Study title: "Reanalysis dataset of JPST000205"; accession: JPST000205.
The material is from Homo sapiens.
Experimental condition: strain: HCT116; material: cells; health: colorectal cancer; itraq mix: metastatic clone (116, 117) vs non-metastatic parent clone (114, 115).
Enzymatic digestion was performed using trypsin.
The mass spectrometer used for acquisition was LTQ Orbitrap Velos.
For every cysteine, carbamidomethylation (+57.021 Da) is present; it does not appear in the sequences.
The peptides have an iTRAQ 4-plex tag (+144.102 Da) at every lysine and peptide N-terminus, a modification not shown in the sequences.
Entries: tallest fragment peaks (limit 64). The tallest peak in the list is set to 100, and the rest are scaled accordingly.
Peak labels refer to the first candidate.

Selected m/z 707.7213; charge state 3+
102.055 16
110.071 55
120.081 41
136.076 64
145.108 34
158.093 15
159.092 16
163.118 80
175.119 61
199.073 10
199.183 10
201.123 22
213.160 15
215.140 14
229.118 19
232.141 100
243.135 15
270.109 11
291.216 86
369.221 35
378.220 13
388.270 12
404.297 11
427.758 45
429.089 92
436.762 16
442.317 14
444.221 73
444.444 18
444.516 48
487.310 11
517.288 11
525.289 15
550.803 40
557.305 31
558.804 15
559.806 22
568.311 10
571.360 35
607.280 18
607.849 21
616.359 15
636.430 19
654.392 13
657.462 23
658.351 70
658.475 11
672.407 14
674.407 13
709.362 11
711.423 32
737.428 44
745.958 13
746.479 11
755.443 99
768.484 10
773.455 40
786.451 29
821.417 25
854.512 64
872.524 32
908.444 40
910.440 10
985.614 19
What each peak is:
102.055	imm. E
136.076	imm. Y
145.108	cleaved tag
158.093	y1-NH3+
175.119	y1+
201.123	internal-TV
213.160	internal-VL
215.140	internal-TL
229.118	internal-VE
232.141	y2+
243.135	internal-LE
270.109	internal-PDG
442.317	b3+
444.221	y4+
557.305	y5+
571.360	b4+
654.392	b5-H2O+
658.351	y6+
672.407	b5+
755.443	b6-H2O+
773.455	b6+
821.417	y7+
854.512	b7-H2O+
872.524	b7+
908.444	y8+
985.614	b8+
Peptide call: LALETTVLVESYTLPDGR
Certainty: 0.99
Runners-up: none
Formula: C92[13C]3H157N22[15N]O31
Calculated mass: 2120.1487 Da
Mass error: -3.1 ppm
Share of listed intensity explained: 49%
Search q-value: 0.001
Source protein: Actin-related protein 2 (ACTR2, P61160)
Taxon: Homo sapiens
Measured neutral mass: 2120.142 Da
Order not shown by the fragments: L1-L3, V9-E10, P15-D16